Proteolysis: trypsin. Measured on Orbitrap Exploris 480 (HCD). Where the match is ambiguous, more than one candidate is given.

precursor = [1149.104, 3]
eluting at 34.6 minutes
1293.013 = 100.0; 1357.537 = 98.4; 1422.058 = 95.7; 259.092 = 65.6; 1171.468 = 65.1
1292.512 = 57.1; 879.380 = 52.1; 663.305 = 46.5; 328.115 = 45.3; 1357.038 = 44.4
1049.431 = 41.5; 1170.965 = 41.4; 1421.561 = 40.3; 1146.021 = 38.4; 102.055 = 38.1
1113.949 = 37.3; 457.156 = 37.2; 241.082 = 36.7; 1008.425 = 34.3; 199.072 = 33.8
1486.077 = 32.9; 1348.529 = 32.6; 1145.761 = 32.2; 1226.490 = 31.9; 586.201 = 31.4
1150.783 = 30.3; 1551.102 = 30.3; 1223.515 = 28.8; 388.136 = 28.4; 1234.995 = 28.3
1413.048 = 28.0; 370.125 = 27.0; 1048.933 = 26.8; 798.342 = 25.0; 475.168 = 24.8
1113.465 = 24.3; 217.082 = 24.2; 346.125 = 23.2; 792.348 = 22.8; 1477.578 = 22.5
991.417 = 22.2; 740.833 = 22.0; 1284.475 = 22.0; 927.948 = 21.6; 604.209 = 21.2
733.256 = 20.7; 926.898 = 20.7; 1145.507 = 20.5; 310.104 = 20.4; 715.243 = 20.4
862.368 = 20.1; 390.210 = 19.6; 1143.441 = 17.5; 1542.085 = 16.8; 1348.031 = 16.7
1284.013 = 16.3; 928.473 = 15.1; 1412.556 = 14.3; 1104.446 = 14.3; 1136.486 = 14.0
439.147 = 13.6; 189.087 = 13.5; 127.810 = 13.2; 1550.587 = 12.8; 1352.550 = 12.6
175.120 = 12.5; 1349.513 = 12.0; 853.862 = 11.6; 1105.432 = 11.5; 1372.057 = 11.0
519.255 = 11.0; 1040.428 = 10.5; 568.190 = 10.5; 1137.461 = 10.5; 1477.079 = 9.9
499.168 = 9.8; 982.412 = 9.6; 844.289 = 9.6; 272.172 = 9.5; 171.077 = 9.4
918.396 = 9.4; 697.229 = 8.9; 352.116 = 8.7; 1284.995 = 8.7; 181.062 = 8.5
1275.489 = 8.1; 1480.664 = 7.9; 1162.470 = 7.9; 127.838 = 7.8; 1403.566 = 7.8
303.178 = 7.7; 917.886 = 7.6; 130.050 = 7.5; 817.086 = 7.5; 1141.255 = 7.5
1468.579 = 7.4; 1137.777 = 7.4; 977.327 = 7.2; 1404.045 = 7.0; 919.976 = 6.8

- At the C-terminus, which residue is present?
  That is arginine (R).

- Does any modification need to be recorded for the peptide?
  No reportable modification.

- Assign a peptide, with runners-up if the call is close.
  ESEEEEEDQDEDEEQDKESQESEGSESQR
How sure: near certain, 99%

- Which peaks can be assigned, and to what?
  a1+ 102.055, y1+ 175.120, a2+ 189.087, b2-H2O+ 199.072, b2+ 217.082, internal EE-H2O 241.082, internal EE 259.092, y2+ 303.178, b3-H2O+ 328.115, b3+ 346.125, internal EEE-H2O 370.125, internal EEE 388.136, y3+ 390.210, b4-H2O+ 457.156, b4+ 475.168, y4+ 519.255, b5-H2O+ 586.201, b5+ 604.209, y6+ 663.305, b6-H2O+ 715.243, b6+ 733.256, y13++ 740.833, y7+ 792.348, y14++ 798.342, b7-H2O+ 844.289, y15-NH3++ 853.862, y15++ 862.368, y8+ 879.380, y16-H2O++ 917.886, y16-NH3++ 918.396, y16++ 926.898, b8+ 977.327, y17-H2O++ 982.412, y17++ 991.417, y9+ 1008.425, y18-NH3++ 1040.428, y18++ 1048.933, y18++ 13C 1049.431, y19-H2O++ 1104.446, y19++ 1113.465, y10+ 1136.486, parent-NH3+++ 1143.441, y20-NH3++ 1162.470, y20++ 1170.965, y20++ 13C 1171.468, y11+ 1223.515, y21-NH3++ 1226.490, y21++ 1234.995, y22-NH3++ 1284.013, y22++ 1292.512, y22++ 13C 1293.013, y23-H2O++ 1348.031, y23-NH3++ 1348.529, y12+ 1352.550, y23++ 1357.038, y23++ 13C 1357.537, y24-H2O++ 1412.556, y24-NH3++ 1413.048, y24++ 1421.561, y24++ 13C 1422.058, y25-H2O++ 1477.079, y25-NH3++ 1477.578, y13+ 1480.664, y25++ 1486.077, y26-NH3++ 1542.085, y26++ 1550.587, y26++ 13C 1551.102

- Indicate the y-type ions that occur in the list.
  y1, y2, y3, y4, y6, y7, y8, y9, y10, y11, y12, y13, y14, y15, y16, y17, y18, y19, y20, y21, y22, y23, y24, y25 and y26.